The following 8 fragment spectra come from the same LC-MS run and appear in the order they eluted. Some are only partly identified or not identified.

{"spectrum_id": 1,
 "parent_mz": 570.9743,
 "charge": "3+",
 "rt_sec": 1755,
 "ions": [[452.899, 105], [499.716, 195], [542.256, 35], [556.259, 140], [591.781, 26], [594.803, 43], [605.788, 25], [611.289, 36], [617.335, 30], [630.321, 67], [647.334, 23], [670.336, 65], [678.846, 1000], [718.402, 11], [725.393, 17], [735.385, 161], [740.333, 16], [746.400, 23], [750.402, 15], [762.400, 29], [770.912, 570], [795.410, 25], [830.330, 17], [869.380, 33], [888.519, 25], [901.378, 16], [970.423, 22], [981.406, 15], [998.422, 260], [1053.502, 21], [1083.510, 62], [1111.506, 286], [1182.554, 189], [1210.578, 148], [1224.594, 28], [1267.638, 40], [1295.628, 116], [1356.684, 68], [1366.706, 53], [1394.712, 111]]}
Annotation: [(746.400, "y6"), (594.803, "y11(2+)"), (630.321, "y12(2+) +A"), (1356.684, "y13 +P"), (678.846, "y13(2+)"), (735.385, "y14(2+) +L"), (770.912, "y15(2+) +A"), (670.336, "y13-NH3(2+)"), (762.400, "y15-NH3(2+)")]
Candidate peptides: {"AVALPAGGRGDEEELVK": "fairly confident, 90%"}
Modified residues: none
Cleavages seen: 6 of 16
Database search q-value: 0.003

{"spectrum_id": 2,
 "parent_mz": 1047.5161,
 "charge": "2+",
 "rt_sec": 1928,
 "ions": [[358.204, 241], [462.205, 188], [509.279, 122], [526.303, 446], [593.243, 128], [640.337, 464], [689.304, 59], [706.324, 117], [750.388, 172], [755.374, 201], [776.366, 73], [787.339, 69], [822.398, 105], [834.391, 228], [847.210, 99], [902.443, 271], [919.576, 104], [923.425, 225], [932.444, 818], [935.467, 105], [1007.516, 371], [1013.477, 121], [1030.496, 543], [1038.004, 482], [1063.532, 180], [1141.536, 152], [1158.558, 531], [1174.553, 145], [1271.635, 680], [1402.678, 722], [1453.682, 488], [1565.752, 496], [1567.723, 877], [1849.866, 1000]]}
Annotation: [(358.204, "y3 +NPK"), (526.303, "y5 +PA"), (640.337, "y6 +N"), (755.374, "y7 +D"), (902.443, "y8 +F"), (1030.496, "y9 +Q"), (1158.558, "y10 +Q"), (1271.635, "y11 +L"), (1402.678, "y12 +M"), (1565.752, "y13 +Y"), (932.444, "y16(2+) +PNS"), (935.467, "b8"), (1063.532, "b9 +Q"), (1453.682, "b12 +QFD"), (1567.723, "b13 +N"), (1849.866, "b16 +PAN"), (509.279, "y5-NH3"), (1013.477, "y9-NH3"), (1141.536, "y10-NH3"), (923.425, "y16-H2O(2+)"), (1174.553, "b10-NH3"), (1038.004, "precursor-H2O(2+)"), (593.243, "internal PNSYM"), (706.324, "internal PNSYML")]
Candidate peptides: {"KTPNSYMLQQFDNPANPK as its M+1 isotope": "confident, 99%"}
Modified residues: none
Cleavages seen: 12 of 17
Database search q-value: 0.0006

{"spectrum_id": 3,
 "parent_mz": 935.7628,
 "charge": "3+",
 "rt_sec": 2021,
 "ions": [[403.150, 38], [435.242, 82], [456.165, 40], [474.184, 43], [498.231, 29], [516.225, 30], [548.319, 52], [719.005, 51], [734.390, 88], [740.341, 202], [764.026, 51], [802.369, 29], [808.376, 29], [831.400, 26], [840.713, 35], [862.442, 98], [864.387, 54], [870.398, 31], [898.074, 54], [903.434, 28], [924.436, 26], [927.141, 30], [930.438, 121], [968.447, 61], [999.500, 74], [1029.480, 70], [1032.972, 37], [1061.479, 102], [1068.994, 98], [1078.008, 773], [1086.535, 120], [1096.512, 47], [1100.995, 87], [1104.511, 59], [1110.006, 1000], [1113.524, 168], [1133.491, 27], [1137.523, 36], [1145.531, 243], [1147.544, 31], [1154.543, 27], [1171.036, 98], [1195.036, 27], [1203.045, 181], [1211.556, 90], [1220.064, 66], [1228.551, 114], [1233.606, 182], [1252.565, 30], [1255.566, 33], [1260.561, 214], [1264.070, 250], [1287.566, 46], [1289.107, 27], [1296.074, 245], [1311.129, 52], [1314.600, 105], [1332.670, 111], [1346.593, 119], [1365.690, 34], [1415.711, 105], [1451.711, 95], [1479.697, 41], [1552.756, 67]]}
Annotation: [(435.242, "y3 +PYR"), (548.319, "y4 +I"), (734.390, "y6 +GE"), (862.442, "y7 +Q"), (999.500, "y8 +H"), (1086.535, "y9 +S"), (1233.606, "y10 +F"), (1332.670, "y11 +V"), (1479.697, "y12 +M[Oxidation]"), (968.447, "y15(2+) +TW[Dioxidation]H"), (1032.972, "y16(2+) +E"), (1061.479, "y17(2+) +G"), (1110.006, "y18(2+) +P"), (1145.531, "y19(2+) +A"), (1203.045, "y20(2+) +D"), (1260.561, "y21(2+) +D"), (1296.074, "y22(2+) +A"), (864.387, "y22(3+)"), (1346.593, "y23(2+) +T"), (516.225, "b5"), (870.398, "b9"), (1415.711, "y12-CH4SO"), (1029.480, "y17-CH4SO(2+)"), (1078.008, "y18-CH4SO(2+)"), (1100.995, "y18-H2O(2+)"), (1113.524, "y19-CH4SO(2+)"), (1171.036, "y20-CH4SO(2+)"), (1228.551, "y21-CH4SO(2+)"), (1264.070, "y22-CH4SO(2+)"), (1287.566, "y22-NH3(2+)"), (1314.600, "y23-CH4SO(2+)"), (403.150, "internal TADD")]
Candidate peptides: {"ITADDAPGETW[Dioxidation]HM[Oxidation]VFSHQGEIPYR": "fairly confident, 85%"}
Modified residues: dioxidation on W11 and oxidation on M13
Cleavages seen: 18 of 23
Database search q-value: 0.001

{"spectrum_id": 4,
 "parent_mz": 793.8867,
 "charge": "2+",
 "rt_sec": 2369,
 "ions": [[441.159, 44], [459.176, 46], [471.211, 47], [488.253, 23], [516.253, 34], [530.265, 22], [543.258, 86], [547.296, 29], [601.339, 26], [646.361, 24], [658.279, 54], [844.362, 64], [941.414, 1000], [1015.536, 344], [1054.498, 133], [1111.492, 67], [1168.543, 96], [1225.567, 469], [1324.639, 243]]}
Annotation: [(543.258, "y5"), (658.279, "y6 +D"), (844.362, "y7 +W"), (941.414, "y8 +P"), (471.211, "y8(2+)"), (1054.498, "y9 +L"), (1168.543, "y10 +N"), (1225.567, "y11 +G"), (1324.639, "y12 +V"), (646.361, "b6"), (516.253, "b5-NH3")]
Candidate peptides: {"VYVGNLPWDVDN[Ammonia-loss]GR": "leaning, 70%"}

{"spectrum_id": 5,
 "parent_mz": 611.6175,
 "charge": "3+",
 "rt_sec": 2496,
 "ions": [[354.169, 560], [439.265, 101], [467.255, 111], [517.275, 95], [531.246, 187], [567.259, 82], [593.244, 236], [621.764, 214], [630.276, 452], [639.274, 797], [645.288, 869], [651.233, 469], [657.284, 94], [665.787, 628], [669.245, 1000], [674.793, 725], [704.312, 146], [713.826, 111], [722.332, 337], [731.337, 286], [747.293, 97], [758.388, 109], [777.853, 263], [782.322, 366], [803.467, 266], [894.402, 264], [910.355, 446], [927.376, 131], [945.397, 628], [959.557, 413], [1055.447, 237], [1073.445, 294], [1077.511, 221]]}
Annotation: [(669.245, "y7"), (782.322, "y8 +L"), (945.397, "y9 +Y"), (1073.445, "y10 +Q"), (639.274, "y12(2+) +GF"), (674.793, "y13(2+) +A"), (731.337, "y14(2+) +L"), (651.233, "y7-H2O"), (927.376, "y9-H2O"), (1055.447, "y10-H2O"), (630.276, "y12-H2O(2+)"), (665.787, "y13-H2O(2+)"), (722.332, "y14-H2O(2+)"), (354.169, "b3-H2O"), (467.255, "b4-H2O")]
Candidate peptides: {"ELELAGFQYLGGPDDGK with an aluminium ion in place of three protons (+23.958 Da) (unlocalised)": "tentative, 40%"}

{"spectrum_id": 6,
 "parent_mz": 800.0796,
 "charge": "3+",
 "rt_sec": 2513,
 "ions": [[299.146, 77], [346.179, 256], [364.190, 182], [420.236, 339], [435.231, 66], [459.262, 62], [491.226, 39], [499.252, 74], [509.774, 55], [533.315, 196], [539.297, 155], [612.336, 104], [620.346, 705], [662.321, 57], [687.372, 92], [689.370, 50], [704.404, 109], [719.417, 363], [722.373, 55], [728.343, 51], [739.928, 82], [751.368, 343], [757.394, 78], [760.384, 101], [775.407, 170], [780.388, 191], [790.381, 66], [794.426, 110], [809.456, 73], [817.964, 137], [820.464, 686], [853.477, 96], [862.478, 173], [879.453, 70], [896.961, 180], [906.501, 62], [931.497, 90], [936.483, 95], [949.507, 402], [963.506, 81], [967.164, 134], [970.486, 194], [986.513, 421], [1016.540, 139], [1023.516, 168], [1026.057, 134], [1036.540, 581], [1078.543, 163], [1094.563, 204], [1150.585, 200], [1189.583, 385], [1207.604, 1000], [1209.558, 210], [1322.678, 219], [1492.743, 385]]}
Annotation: [(533.315, "y4"), (620.346, "y5 +S"), (719.417, "y6 +V"), (820.464, "y7 +T"), (949.507, "y8 +E"), (1036.540, "y9 +S"), (1150.585, "y10 +N"), (1207.604, "y11 +G"), (1492.743, "y14 +GDL"), (364.190, "b3 +LYS"), (722.373, "b7"), (906.501, "b9 +AL"), (1078.543, "b11 +GD"), (931.497, "y8-H2O"), (509.774, "y9-H2O(2+)"), (1189.583, "y11-H2O"), (346.179, "b3-H2O"), (459.262, "b4-H2O"), (775.407, "b8-H2O")]
Candidate peptides: {"LYSIASSALGDLGNSETVSLC[Propionamide]VK": "leaning, 75%"}

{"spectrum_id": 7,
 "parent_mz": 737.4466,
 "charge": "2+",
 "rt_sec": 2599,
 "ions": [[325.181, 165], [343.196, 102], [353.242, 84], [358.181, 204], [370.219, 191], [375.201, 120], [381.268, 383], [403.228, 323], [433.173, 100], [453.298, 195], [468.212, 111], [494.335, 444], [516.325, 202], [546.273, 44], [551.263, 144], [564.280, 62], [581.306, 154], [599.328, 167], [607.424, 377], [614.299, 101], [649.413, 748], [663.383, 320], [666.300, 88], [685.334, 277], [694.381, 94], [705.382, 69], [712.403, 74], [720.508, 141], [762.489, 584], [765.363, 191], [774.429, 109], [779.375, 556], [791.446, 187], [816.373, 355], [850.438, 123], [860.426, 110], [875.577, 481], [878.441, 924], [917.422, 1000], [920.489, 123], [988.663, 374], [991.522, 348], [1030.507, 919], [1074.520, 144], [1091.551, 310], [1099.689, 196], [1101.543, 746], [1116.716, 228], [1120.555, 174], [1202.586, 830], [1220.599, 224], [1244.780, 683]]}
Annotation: [(649.413, "y6"), (762.489, "y7 +L"), (875.577, "y8 +I"), (988.663, "y9 +L"), (1116.716, "y10 +Q"), (1244.780, "y12 +GA"), (712.403, "b7"), (1099.689, "y10-NH3"), (581.306, "b6-H2O"), (494.335, "internal PVALL")]
Candidate peptides: {"TQGAQLILPVALLH": "fairly confident, 90%"}
Modified residues: none
Cleavages seen: 6 of 13
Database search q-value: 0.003

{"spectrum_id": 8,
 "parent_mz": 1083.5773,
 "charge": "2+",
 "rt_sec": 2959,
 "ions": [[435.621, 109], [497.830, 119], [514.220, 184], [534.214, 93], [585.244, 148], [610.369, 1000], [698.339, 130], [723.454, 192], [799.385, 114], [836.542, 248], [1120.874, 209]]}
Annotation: [(610.369, "y6"), (723.454, "y7 +I"), (836.542, "y8 +I"), (514.220, "b4"), (698.339, "b6 +AL"), (799.385, "b7 +T")]
Candidate peptides: {"[Formyl]-QLEDALTGM[Oxidation]DLVIIPAGIPR": "tentative, 40%"}

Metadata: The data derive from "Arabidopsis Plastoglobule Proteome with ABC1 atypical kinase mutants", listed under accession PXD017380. The sample originates from Arabidopsis thaliana. The sample was digested using trypsin. MS used: Q Exactive.